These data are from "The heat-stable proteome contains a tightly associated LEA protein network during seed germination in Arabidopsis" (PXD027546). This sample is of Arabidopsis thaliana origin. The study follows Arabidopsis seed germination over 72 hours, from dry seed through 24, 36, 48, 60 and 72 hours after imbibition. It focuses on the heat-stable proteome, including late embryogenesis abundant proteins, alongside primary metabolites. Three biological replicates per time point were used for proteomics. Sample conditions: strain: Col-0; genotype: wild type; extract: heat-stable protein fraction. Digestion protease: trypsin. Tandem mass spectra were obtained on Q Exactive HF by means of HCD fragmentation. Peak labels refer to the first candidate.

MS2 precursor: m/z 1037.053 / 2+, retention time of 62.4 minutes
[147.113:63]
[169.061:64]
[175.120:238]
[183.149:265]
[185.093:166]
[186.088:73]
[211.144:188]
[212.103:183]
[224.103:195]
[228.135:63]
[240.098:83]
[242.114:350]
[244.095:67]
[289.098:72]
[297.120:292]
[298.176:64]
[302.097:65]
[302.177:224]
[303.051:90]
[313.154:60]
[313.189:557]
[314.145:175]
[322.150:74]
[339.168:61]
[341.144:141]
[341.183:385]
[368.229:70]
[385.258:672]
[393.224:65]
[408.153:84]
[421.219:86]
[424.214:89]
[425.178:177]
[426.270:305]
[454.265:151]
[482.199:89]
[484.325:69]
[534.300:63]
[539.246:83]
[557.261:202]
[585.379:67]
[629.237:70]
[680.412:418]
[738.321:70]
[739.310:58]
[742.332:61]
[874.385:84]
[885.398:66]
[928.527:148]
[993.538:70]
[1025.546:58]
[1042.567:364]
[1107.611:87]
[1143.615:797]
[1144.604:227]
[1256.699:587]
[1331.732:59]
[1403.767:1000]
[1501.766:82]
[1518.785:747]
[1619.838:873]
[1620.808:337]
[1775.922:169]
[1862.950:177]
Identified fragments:
175.120 y1 +R
385.258 y3 +PL
484.325 y4 +V
585.379 y5 +T
928.527 y8 +TNQ
1042.567 y9 +N
1143.615 y10 +T
1256.699 y11 +I
1403.767 y12 +F
1518.785 y13 +N(+0.98)
1619.838 y14 +T
1775.922 y16 +GV
1862.950 y17 +S
211.144 b2 +IP
298.176 b3 +S
454.265 b5 +GV
368.229 y3-NH3
1025.546 y9-NH3
1501.766 y13-NH3
183.149 a2
426.270 a5
185.093 internal-PS
224.103 internal-PSG-H2O
242.114 internal-PSG
341.183 internal-PSGV
557.261 internal-PSGVTN(+0.98)
Best candidate: IPSGVTN(+0.98)FITNTNQTVPLR - near certain
Modified residues: deamidation on N7 | Chemical formula: C91H149N25O30 | Calculated monoisotopic mass: 2072.0902 Da | Explained intensity: 64% | Cleavages seen: 13 of 18 | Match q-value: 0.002 | Neutral mass: 2072.091 Da